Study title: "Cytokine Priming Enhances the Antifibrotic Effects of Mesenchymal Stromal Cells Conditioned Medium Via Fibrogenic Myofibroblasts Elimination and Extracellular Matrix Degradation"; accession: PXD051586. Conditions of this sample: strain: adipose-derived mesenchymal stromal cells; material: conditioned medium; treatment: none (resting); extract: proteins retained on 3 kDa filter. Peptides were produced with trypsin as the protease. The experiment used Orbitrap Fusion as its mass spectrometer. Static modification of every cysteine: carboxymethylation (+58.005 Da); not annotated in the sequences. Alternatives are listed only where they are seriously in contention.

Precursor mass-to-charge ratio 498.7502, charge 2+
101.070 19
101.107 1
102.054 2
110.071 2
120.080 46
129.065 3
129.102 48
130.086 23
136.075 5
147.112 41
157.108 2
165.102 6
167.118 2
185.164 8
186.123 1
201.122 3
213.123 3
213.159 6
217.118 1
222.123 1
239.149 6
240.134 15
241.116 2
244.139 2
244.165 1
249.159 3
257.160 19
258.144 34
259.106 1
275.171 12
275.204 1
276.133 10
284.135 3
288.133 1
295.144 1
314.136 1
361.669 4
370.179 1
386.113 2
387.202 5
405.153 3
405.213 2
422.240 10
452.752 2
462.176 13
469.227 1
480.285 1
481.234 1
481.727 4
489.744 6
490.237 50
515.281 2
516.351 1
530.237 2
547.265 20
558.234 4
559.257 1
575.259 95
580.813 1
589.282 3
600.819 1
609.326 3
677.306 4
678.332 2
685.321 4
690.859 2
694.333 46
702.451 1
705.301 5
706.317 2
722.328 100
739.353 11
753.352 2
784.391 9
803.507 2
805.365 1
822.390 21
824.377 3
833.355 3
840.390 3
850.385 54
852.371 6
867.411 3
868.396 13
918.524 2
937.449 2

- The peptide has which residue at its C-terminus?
  Lysine (K).

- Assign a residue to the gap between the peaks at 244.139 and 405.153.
  A gap of 161.014 fits cysteine (C) with carboxymethylation, residue mass 161.015.

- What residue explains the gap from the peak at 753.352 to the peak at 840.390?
  The interval measures 87.038 and matches serine (S), residue mass 87.032.

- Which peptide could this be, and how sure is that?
  1. RSCGLFQK: almost certain, 99%

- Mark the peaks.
  147.112 → y1 +K
275.171 → y2 +Q
422.240 → y3 +F
753.352 → y6 +CGL
840.390 → y7 +S
244.139 → b2 +RS
405.153 → b3 +C
462.176 → b4 +G
575.259 → b5 +L
288.133 → b5++
722.328 → b6 +F
361.669 → b6++
850.385 → b7 +Q
129.102 → y1-H2O
130.086 → y1-NH3
257.160 → y2-H2O
258.144 → y2-NH3
405.213 → y3-NH3
558.234 → b5-NH3
705.301 → b6-NH3
833.355 → b7-NH3
547.265 → a5
694.333 → a6
822.390 → a7
489.744 → precursor-H2O++
490.237 → precursor-NH3++
276.133 → int(FQ)
101.070 → immonium Q
101.107 → immonium K
120.080 → immonium F

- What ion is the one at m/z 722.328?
  m/z 722.328 is due to b6, that is, the first 6 residues (RSCGLF), charge 1+.

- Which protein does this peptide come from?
  Alpha-fetoprotein (AFP, P02771), residues 414 to 421.

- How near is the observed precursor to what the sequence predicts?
  Error in ppm: 0.0 (calculated m/z 498.7502).

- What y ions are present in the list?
  y1, y2, y3, y6 and y7.